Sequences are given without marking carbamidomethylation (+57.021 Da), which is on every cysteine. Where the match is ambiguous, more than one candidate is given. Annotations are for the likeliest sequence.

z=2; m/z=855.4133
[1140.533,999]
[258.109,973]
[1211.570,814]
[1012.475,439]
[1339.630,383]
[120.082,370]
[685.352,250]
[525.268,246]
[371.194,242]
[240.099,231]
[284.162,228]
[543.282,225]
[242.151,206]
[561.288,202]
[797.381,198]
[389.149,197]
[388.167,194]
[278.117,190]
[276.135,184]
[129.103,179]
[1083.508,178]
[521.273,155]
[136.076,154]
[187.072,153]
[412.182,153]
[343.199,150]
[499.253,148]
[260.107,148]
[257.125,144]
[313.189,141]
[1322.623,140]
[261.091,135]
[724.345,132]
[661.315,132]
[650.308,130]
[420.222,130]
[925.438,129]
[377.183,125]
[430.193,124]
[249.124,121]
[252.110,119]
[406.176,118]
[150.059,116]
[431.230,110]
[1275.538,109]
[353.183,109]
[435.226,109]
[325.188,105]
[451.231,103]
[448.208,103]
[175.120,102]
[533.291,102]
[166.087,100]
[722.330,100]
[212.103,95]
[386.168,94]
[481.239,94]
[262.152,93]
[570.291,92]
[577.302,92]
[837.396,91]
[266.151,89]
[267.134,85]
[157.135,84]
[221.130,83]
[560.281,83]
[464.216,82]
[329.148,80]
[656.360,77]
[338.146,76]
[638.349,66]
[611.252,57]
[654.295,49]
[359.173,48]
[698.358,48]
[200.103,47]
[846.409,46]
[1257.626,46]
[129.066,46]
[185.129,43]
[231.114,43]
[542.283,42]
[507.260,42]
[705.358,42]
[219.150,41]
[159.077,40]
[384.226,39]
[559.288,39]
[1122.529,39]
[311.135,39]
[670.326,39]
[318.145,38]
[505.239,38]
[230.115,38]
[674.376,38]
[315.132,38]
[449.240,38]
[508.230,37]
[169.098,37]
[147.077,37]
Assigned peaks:
y1 175.120
y2 262.152
y4 420.222
y5 521.273
y6 650.308
y7 797.381
y8 925.438
y9 1012.475
y10 1083.508
y11 1140.533
y12 1211.570
y13 1339.630
b2 187.072
b3 258.109
b4 371.194
b5 499.253
b6 570.291
y11-H2O 1122.529
y13-H2O++ 661.315
b3-H2O 240.099
b4-H2O 353.183
b5-H2O 481.239
a2 159.077
a3 230.115
a4 343.199
precursor-H2O++ 846.409
internal AG 129.066
internal AL-CO 157.135
internal AL 185.129
internal QA 200.103
internal LQ 242.151
internal QAG 257.125
internal QF 276.135
internal ALQ 313.189
internal ALQA 384.226
Imm-F 120.082
Peptide call: ADALQAGASQFETSASR
Match probability: 99%
Mods: none
Elemental formula: C70H112N22O28
Precursor error: +6.1 ppm
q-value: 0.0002
Protein match: V-SNARE coiled-coil homology domain-containing protein (NEMVEDRAFT_v1g57994, A7S1M0)
Protein positions: 41-57
Taxon: Nematostella vectensis
Measured neutral mass: 1708.812 Da
Order taken from the database: A1-D2, S14-A15

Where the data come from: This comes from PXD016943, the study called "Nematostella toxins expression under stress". Taxon: Nematostella vectensis. Enzyme: trypsin. Note that the data were acquired on Q Exactive with HCD fragmentation.